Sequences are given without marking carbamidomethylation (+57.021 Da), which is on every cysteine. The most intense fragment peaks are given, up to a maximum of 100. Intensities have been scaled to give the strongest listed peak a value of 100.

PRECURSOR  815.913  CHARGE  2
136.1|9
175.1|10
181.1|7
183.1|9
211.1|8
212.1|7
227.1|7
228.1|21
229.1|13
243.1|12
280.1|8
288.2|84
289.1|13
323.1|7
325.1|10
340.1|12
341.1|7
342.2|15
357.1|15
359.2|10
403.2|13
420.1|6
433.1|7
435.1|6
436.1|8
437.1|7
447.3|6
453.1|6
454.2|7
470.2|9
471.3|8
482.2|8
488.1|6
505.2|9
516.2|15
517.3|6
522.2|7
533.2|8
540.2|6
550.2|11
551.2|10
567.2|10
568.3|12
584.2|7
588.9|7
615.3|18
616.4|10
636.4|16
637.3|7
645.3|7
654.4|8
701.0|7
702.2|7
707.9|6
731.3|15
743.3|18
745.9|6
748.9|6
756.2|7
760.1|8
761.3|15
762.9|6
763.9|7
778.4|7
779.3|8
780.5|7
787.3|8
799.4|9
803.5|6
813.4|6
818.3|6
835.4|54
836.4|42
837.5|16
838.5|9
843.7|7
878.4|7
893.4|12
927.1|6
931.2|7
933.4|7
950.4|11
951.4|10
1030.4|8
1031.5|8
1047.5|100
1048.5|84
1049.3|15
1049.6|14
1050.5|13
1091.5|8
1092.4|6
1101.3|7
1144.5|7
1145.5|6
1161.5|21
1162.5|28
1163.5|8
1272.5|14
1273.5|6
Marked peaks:
| m/z | ion |
|---|---|
| 175.1 | y1 |
| 288.2 | y2 |
| 403.2 | y3 |
| 516.2 | y4 |
| 615.3 | y5 |
| 835.4 | y7 |
| 950.4 | y8 |
| 1047.5 | y9 |
| 1161.5 | y10 |
| 645.3 | y11^2 |
| 228.1 | b2 |
| 342.2 | b3 |
| 470.2 | b4 |
| 584.2 | b5 |
| 761.3 | y6-NH3 |
| 818.3 | y7-NH3 |
| 933.4 | y8-NH3 |
| 1030.4 | y9-NH3 |
| 1144.5 | y10-NH3 |
| 211.1 | b2-NH3 |
| 325.1 | b3-NH3 |
| 453.1 | b4-NH3 |
| 567.2 | b5-NH3 |
| 779.3 | b7-NH3 |
| 136.1 | imm(Y) |
| 517.3 | y4 M+1 |
| 1048.5 | y9 M+1 |
Putative IDs:
1. LNNQNPDGYVLDLR	99%
Chemical formula: C70H111N21O24; Calculated mass: 1629.8111 Da; Cleavages seen: 11 of 13; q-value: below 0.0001; Protein match: Carboxyl-terminal-processing protease (Tery_2406, Q112F0); Protein positions: 249-262; Species: Trichodesmium erythraeum; Order not shown by the fragments: L1-N2, G8-Y9

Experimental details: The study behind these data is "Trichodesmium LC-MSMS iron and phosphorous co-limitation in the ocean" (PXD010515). The sample was sourced from Trichodesmium erythraeum IMS101. Sample conditions: strain: IMS101. Proteolysis: trypsin. Acquisition instrument: Orbitrap Fusion. Fragment m/z values are accurate only to about 0.5.